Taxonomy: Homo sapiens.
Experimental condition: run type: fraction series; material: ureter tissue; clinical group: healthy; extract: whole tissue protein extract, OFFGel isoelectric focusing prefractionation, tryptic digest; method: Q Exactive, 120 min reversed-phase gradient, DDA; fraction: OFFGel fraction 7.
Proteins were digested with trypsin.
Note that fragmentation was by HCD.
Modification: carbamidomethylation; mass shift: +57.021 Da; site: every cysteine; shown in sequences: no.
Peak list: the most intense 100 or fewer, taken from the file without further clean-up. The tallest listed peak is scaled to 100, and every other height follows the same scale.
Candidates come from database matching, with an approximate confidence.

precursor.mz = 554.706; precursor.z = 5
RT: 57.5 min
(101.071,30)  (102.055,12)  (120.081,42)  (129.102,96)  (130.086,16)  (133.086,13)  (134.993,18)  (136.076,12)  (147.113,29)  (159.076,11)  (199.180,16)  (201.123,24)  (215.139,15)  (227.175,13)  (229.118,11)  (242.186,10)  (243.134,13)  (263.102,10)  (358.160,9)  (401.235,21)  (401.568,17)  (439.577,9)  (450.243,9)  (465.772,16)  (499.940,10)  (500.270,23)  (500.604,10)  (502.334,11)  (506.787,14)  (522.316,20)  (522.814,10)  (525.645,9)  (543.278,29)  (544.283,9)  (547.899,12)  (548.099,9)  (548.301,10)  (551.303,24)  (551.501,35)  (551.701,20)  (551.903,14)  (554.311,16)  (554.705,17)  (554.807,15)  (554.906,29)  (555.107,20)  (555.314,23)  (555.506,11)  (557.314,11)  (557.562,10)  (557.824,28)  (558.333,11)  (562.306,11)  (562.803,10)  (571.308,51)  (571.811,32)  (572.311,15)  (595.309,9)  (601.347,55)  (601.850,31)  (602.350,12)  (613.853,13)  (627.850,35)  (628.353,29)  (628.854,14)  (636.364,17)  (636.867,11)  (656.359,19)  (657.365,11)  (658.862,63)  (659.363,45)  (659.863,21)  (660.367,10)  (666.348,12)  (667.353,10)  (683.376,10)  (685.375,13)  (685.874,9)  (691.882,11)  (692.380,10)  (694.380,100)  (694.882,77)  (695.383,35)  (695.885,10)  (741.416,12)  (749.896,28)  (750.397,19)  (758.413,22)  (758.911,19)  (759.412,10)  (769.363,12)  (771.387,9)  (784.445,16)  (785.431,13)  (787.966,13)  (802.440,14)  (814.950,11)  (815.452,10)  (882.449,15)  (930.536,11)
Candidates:
  KLEGDLKDLELQADSAIKGREEAIK (almost certain)
Modified residues: none
Chemical formula: C119H205N33O42
Theoretical neutral mass: 2768.4920 Da
Intensity explained: 75%
Backbone bonds with an ion: 14 of 24
Source protein: Myosin-11 (MYH11, P35749)
Taxon: Homo sapiens
Neutral mass: 2768.494 Da
Stretches of unproven order: K1-L2, E3-D5, K7-D8, S15-A16, G19-I24
Fragment annotation: 101.071 immonium Q; 102.055 immonium E; 129.102 y1-H2O; 130.086 y1-NH3; 147.113 y1; 159.076 internal-SA; 201.123 internal-DL-CO; 215.139 internal-LE-CO; 229.118 internal-DL; 242.186 b2; 243.134 internal-LE; 358.160 internal-DLE; 401.235 y11+++; 401.568 y11+++ isotope; 439.577 y12+++; 450.243 b8++; 465.772 y8++; 506.787 b9++; 522.316 y9++; 522.814 y9++ isotope; 543.278 b5; 544.283 b5 isotope; 551.303 precursor-NH3^5; 551.501 precursor-NH3^5 isotope; 551.701 precursor-NH3^5 2nd isotope; 551.903 precursor-NH3^5 3rd isotope; 554.705 precursor^5; 554.906 precursor^5 isotope; 555.107 precursor^5 2nd isotope; 562.306 b10-H2O++; 562.803 b10-H2O++ isotope; 571.308 b10++; 571.811 b10++ isotope; 572.311 b10++ 2nd isotope; 601.347 y11++; 601.850 y11++ isotope; 602.350 y11++ 2nd isotope; 627.850 b11++; 628.353 b11++ isotope; 628.854 b11++ 2nd isotope; 656.359 b6; 657.365 b6 isotope; 658.862 y12++; 659.363 y12++ isotope; 659.863 y12++ 2nd isotope; 660.367 y12++ 3rd isotope; 685.375 y13-H2O++; 685.874 y13-H2O++ isotope; 691.882 b12++; 692.380 b12++ isotope; 694.380 y13++; 694.882 y13++ isotope; 695.383 y13++ 2nd isotope; 695.885 y13++ 3rd isotope; 749.896 y14-NH3++; 750.397 y14-NH3++ isotope; 758.413 y14++; 758.911 y14++ isotope; 759.412 y14++ 2nd isotope; 802.440 y7; 814.950 y15++; 815.452 y15++ isotope; 882.449 b8-NH3; 930.536 y8